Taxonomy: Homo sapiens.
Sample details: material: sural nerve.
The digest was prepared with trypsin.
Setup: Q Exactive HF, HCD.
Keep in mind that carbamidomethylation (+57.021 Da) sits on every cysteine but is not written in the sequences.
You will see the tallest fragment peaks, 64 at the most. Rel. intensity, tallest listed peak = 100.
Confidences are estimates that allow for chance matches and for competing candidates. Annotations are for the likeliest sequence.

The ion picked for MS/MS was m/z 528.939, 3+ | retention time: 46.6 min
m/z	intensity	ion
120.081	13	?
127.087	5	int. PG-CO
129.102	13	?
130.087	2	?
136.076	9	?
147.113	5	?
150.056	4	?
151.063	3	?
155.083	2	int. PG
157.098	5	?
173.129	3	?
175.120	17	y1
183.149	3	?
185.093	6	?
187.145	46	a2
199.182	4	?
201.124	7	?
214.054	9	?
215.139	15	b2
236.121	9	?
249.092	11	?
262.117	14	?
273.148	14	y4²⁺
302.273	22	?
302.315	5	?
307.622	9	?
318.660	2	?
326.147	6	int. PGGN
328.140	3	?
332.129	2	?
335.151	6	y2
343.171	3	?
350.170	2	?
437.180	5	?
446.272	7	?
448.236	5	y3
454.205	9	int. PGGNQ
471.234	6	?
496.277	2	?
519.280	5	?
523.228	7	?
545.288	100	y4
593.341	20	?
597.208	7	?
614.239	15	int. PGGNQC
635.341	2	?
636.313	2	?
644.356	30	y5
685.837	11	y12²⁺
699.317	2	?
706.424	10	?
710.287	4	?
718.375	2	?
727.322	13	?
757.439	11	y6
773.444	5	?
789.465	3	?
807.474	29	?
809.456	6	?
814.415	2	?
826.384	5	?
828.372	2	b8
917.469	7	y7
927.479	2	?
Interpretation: TLPGGNQCIVPICR
Confidence: confident, 99%
Could also be: none close
Modifications: only the fixed ones
Calculated mass: 1583.7912 Da
Matched intensity: 49%
Observed mass: 1583.795 Da
Residues the ladder does not order: T1-L2, P3-Q7